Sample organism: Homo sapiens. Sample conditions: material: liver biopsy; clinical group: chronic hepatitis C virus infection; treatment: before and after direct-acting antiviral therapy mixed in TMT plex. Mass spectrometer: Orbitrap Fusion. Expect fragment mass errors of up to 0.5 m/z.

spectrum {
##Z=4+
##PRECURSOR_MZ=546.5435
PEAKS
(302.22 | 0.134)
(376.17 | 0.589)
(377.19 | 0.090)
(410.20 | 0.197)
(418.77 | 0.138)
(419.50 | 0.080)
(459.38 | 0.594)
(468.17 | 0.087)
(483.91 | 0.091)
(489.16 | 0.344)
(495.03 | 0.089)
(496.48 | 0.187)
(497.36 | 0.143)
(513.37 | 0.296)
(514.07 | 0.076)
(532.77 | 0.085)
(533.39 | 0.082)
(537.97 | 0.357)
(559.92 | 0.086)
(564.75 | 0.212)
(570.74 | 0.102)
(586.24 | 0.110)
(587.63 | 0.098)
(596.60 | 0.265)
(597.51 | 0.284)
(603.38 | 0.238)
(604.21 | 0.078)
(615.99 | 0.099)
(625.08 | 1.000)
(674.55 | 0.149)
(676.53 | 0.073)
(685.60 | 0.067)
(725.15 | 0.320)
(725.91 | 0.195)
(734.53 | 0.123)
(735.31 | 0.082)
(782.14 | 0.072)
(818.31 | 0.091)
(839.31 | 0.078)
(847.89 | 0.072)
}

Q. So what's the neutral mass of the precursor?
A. From (m/z − 1.00728) × 4 we get 2182.145 Da.

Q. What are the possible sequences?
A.
1. (tmt)-APS(ph)VATVGSIC(cam)DLNLK(tmt)	high

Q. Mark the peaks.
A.
- 302.22: y3++
- 376.17: y1
- 377.19: y1 13C
- 489.16: y2
- 496.48: y6++ or b8++
- 586.24: y3-NH3
- 596.60: y8++ or b10++
- 603.38: y3
- 604.21: y3 13C
- 625.08: y9++
- 674.55: y10++
- 685.60: b12-H3PO4++
- 725.15: y11++
- 734.53: b12++
- 818.31: b6-H2O
- 847.89: b14++